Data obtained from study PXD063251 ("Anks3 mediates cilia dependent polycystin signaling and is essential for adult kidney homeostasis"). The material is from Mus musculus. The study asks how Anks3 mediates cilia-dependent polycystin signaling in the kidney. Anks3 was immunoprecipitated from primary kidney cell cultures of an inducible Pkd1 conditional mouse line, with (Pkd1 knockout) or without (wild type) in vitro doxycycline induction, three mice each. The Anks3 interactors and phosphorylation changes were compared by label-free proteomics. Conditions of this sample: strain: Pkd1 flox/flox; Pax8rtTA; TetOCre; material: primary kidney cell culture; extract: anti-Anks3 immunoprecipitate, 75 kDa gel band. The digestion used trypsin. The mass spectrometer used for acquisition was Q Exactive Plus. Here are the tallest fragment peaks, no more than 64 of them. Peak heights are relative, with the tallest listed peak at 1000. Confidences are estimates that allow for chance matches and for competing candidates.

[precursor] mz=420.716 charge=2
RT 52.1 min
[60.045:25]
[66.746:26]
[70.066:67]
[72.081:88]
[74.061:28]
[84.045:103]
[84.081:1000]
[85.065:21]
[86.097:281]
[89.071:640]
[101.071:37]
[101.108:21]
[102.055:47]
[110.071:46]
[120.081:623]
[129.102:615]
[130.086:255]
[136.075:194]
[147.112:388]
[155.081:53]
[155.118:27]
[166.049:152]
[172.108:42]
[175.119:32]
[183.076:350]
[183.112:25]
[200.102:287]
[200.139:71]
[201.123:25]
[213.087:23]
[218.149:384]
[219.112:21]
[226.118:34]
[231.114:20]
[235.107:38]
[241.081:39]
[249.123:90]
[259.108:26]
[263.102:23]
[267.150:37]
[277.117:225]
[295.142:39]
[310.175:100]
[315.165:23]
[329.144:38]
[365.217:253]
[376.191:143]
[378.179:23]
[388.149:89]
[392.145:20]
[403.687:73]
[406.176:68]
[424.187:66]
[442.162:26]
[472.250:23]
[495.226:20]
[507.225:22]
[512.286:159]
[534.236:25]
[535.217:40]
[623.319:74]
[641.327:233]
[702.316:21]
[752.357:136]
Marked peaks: 84.081 [imm K-NH3], 120.081 [imm F], 129.102 [y1-H2O], 147.112 [y1], 218.149 [y2], 183.076 [b2-NH3], 200.102 [b2], 130.086 [y1-NH3], 365.217 [y3], 641.327 [y5], 277.117 [int. EF], 512.286 [y4], 376.191 [y6-H2O²⁺], 752.357 [y6-NH3], 84.045 [imm E-H2O], 249.123 [int. EF-CO], 623.319 [y5-H2O], 200.139 [y2-H2O], 406.176 [int. EFF-H2O], 424.187 [int. EFF], 102.055 [imm E], 172.108 [a2], 295.142 [int. FF], 329.144 [b3], 267.150 [int. FF-CO], 101.071 [imm Q], 259.108 [int. EF-H2O], 201.123 [y2-NH3], 219.112 [int. FA], 101.108 [imm K], 495.226 [int. EFFA]
Ranked matches:
1) AQEFFAK, very strong, 99%
Modifications: none
Elemental formula: C40H57N9O11
Calculated mass: 839.4178 Da
Explained intensity: 71%
Species: Mus musculus
Order not fixed by the main ion series: A1-Q2